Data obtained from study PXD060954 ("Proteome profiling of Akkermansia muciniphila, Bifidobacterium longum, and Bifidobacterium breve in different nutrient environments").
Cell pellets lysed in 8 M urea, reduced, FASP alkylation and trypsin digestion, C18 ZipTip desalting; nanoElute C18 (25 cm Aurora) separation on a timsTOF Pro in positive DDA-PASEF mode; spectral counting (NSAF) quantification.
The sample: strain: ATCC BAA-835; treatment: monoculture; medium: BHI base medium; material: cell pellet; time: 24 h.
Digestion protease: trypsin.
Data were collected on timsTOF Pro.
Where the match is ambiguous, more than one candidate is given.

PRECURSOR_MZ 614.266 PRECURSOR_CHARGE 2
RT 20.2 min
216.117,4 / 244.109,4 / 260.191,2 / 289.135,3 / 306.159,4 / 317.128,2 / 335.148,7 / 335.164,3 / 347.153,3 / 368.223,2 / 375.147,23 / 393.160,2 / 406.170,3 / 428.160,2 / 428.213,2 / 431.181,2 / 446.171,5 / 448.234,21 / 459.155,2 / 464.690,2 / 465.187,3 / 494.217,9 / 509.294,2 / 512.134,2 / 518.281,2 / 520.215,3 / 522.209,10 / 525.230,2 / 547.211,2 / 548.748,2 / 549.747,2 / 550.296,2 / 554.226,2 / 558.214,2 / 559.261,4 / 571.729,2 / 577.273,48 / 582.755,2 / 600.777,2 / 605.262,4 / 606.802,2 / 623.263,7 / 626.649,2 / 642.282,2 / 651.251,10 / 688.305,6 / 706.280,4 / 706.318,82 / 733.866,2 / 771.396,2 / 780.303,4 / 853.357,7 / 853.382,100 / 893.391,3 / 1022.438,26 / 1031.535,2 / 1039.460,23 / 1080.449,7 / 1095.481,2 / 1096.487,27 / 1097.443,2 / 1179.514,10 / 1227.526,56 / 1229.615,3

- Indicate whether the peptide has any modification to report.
  Yes. Modification(s): carbamidomethylation on C8.

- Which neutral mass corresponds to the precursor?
  Computed: 1226.517 Da. Method: (m/z − 1.00728) × 2.

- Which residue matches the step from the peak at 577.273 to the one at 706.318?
  For a gap of 129.045, the match is glutamate (E), with residue mass 129.043.

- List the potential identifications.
  MGWFEEIC[Carbamidomethyl]R - 99%

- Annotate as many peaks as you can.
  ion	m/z
y6	853.38
y5	706.32
prec	1227.53
y4	577.27
y8	1096.49
y7-NH3	1022.44
y7	1039.46
b3	375.15
y3	448.23
b5	651.25
b4	522.21
a4	494.22
a5	623.26
y2	335.15
y5-H2O	688.31
b6	780.30
y4-H2O	559.26
GW internal	244.11
prec-H2O++	605.26
a3	347.15
GWFE internal	520.22
b7	893.39
y8++	548.75

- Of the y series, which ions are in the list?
  y2, y3, y4, y5, y6, y7 and y8.

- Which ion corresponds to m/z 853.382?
  Assignment for m/z 853.382: y6, i.e. the last 6 residues (FEEICR), charge 1+.

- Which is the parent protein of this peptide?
  3'-5' exonuclease (Amuc_0573, B2UPD3), residues 171 to 179.